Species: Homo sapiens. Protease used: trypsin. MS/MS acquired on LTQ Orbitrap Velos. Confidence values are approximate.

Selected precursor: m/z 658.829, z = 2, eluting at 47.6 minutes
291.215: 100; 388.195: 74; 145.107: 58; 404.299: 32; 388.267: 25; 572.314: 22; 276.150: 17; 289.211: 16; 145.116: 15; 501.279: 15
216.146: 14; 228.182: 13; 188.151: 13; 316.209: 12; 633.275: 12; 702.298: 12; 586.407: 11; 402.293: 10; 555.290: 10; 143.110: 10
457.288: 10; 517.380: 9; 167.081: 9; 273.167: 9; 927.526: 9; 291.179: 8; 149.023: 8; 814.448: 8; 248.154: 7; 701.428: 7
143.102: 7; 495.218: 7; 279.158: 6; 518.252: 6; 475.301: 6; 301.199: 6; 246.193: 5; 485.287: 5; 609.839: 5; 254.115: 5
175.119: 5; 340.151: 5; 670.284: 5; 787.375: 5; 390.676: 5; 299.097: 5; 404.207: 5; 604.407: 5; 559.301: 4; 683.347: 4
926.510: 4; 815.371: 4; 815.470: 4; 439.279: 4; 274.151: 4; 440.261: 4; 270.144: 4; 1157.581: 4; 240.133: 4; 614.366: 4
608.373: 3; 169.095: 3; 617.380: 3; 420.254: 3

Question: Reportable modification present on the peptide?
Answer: Yes, report an iTRAQ 4-plex tag on the N-terminus, phosphorylation on S5 and an iTRAQ 4-plex tag on K8.

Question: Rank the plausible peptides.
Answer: (itraq4)-MQNDS(ph)ILK(itraq4) - very high, 99%

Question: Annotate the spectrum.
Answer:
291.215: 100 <y1>; 388.195: 74 <none>; 145.107: 58 <none>; 404.299: 32 <y2>; 388.267: 25 <none>; 572.314: 22 <none>; 276.150: 17 <b1>; 289.211: 16 <none>; 145.116: 15 <none>; 501.279: 15 <none>
216.146: 14 <none>; 228.182: 13 <none>; 188.151: 13 <none>; 316.209: 12 <none>; 633.275: 12 <b4>; 702.298: 12 <b5-H3PO4>; 586.407: 11 <y4-H3PO4>; 402.293: 10 <none>; 555.290: 10 <none>; 143.110: 10 <none>
457.288: 10 <none>; 517.380: 9 <y3>; 167.081: 9 <none>; 273.167: 9 <none>; 927.526: 9 <none>; 291.179: 8 <none>; 149.023: 8 <none>; 814.448: 8 <none>; 248.154: 7 <a1>; 701.428: 7 <y5-H3PO4>
143.102: 7 <none>; 495.218: 7 <none>; 279.158: 6 <none>; 518.252: 6 <b3>; 475.301: 6 <none>; 301.199: 6 <none>; 246.193: 5 <none>; 485.287: 5 <none>; 609.839: 5 <p-H3PO4++>; 254.115: 5 <none>
175.119: 5 <none>; 340.151: 5 <none>; 670.284: 5 <none>; 787.375: 5 <none>; 390.676: 5 <none>; 299.097: 5 <none>; 404.207: 5 <b2>; 604.407: 5 <none>; 559.301: 4 <none>; 683.347: 4 <none>
926.510: 4 <none>; 815.371: 4 <b6-H3PO4>; 815.470: 4 <y6-H3PO4>; 439.279: 4 <none>; 274.151: 4 <none>; 440.261: 4 <none>; 270.144: 4 <none>; 1157.581: 4 <none>; 240.133: 4 <none>; 614.366: 4 <none>
608.373: 3 <none>; 169.095: 3 <none>; 617.380: 3 <none>; 420.254: 3 <none>

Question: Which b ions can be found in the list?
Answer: b1, b2, b3 and b4.

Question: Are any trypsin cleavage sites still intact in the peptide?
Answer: No, none.